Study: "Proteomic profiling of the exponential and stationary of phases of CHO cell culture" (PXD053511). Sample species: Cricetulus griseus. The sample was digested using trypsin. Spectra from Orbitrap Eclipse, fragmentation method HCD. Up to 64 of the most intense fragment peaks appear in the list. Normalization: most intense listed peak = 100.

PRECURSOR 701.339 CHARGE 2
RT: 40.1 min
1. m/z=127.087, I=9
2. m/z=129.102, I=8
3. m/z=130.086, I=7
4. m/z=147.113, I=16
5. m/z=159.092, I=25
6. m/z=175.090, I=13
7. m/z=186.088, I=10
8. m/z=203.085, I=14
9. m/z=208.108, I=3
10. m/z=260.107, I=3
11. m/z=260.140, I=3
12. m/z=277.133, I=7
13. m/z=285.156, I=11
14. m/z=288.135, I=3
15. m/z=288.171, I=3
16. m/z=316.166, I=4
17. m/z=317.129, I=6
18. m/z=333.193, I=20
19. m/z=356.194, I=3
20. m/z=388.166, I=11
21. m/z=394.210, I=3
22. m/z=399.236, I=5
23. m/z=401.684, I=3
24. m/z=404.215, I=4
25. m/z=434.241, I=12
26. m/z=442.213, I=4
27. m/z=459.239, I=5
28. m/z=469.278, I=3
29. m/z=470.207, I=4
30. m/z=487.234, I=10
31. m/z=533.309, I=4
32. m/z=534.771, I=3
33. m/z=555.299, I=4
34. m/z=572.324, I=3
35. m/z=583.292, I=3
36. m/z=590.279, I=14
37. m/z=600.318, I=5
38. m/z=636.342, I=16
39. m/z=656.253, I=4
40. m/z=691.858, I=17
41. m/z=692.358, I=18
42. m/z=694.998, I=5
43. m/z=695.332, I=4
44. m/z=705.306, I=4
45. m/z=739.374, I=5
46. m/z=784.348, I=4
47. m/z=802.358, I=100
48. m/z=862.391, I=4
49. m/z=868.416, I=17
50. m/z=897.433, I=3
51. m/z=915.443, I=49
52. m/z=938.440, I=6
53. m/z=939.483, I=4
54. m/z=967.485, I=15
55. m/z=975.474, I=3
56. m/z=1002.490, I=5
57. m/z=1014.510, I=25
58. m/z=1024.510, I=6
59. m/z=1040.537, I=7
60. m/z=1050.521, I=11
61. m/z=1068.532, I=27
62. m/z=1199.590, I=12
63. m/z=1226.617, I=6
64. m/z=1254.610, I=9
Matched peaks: [(147.113, "y1"), (404.215, "y3"), (590.279, "y5"), (705.306, "y6"), (802.358, "y7"), (401.684, "y7²⁺"), (915.443, "y8"), (1014.510, "y9"), (1199.590, "y11"), (203.085, "b2"), (260.107, "b3"), (388.166, "b4"), (487.234, "b5"), (600.318, "b6"), (129.102, "y1-H2O"), (130.086, "y1-NH3"), (784.348, "y7-H2O"), (897.433, "y8-H2O"), (470.207, "b5-NH3"), (583.292, "b6-NH3"), (175.090, "a2"), (459.239, "a5"), (572.324, "a6"), (186.088, "int(GQ)"), (285.156, "int(GQV)"), (317.129, "int(MGQ)"), (656.253, "int(PDGEQE)")]
Proposed peptides: {"AMGQVLPDGEQEK": "99%"}
Calculated mass: 1400.6606 Da
Likely interfering peptide: ELRPNEEVTWK/2 at m/z 700.86, with y2 333.193, b3 399.236, y3 434.241, y4 533.309, b6 739.374, b7 868.416, b8 967.485, y8 1002.490, b9 1068.532, b10 1254.610